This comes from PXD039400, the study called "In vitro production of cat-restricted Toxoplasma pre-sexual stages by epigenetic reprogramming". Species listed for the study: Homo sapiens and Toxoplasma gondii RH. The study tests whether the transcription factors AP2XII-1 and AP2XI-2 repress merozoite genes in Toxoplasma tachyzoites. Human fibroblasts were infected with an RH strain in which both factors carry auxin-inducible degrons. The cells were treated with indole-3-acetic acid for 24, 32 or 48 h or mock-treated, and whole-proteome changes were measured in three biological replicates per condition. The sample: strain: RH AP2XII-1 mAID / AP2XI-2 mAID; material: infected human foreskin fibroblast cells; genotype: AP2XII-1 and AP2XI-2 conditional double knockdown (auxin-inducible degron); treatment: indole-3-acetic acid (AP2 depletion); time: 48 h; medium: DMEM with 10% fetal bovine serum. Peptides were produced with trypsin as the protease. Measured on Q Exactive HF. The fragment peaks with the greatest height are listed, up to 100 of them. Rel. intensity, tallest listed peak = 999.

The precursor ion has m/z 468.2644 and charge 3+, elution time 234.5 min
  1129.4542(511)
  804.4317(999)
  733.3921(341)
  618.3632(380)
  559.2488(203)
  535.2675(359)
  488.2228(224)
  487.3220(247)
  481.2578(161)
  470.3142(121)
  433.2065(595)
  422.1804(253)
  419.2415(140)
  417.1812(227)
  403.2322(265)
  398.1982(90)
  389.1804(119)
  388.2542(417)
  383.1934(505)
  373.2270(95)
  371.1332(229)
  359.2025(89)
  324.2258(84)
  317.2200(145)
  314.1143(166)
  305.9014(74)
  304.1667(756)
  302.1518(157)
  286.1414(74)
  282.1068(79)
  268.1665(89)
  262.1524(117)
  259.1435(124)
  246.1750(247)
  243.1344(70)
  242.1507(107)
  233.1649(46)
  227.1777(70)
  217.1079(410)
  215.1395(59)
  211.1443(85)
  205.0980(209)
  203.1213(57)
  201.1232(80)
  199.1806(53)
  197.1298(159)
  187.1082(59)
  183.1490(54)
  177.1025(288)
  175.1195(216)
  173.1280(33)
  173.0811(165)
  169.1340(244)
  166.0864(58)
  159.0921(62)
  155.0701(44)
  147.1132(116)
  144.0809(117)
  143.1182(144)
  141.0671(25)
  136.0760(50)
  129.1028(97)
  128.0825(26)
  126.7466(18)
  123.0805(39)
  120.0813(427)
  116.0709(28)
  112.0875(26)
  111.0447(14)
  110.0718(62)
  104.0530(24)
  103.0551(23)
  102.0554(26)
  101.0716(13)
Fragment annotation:
- y1 +K, 147.1132
- y3 +AV, 317.2200
- y4 +A, 388.2542
- y5 +V, 487.3220
- y6 +M, 618.3632
- y7 +D, 733.3921
- y8 +A, 804.4317
- b2 +GF, 205.0980
- b3 +V, 304.1667
- b4 +V, 403.2322
- y1-H2O, 129.1028
- a2, 177.1025
- internal VAA, 242.1507
- internal PVA, 268.1665
- internal VAD, 286.1414
- internal MVA, 302.1518
- internal PVAD, 383.1934
- internal VADM, 417.1812
- imm M, 104.0530
- imm F, 120.0813
Candidate peptides:
- GFVVPVADMVAAVK [secure, 99%]
PTMs: none; Elemental formula: C65H107N15O17S; Calculated monoisotopic mass: 1401.7690 Da; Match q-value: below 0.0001; Order not fixed by the main ion series: G1-F2, P5-V6, A12-V13